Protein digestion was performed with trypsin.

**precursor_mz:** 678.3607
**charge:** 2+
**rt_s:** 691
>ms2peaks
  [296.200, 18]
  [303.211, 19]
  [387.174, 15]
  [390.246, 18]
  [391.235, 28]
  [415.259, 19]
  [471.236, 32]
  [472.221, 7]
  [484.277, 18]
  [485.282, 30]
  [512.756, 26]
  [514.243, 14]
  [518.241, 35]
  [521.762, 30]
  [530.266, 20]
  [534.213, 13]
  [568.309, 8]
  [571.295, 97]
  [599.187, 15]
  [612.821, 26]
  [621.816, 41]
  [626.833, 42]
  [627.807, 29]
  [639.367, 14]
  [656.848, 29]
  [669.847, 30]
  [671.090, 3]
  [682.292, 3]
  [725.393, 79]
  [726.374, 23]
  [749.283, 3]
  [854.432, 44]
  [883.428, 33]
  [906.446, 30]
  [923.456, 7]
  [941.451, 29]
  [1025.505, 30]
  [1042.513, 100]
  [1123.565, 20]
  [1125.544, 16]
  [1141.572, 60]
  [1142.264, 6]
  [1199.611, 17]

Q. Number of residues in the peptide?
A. A total of 12 residues.

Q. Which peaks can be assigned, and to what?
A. y2+ +KR 303.21, y3+ +S 390.25, y6+ +STF 725.39, y7+ +E 854.43, y8+ +S 941.45, y8++ 471.24, y9+ +T 1042.51, y9++ 521.76, y10+ +V 1141.57, y10++ 571.30, y11++ +T 621.82, b4+ 415.26, y8-H2O+ 923.46, y9-NH3+ 1025.51, y9-H2O++ 512.76, y10-H2O+ 1123.57, y11-H2O++ 612.82, b3-H2O+ 296.20, b5-H2O+ 484.28, precursor-NH3++ 669.85

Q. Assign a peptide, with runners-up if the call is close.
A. ITVTSESTFSKR - secure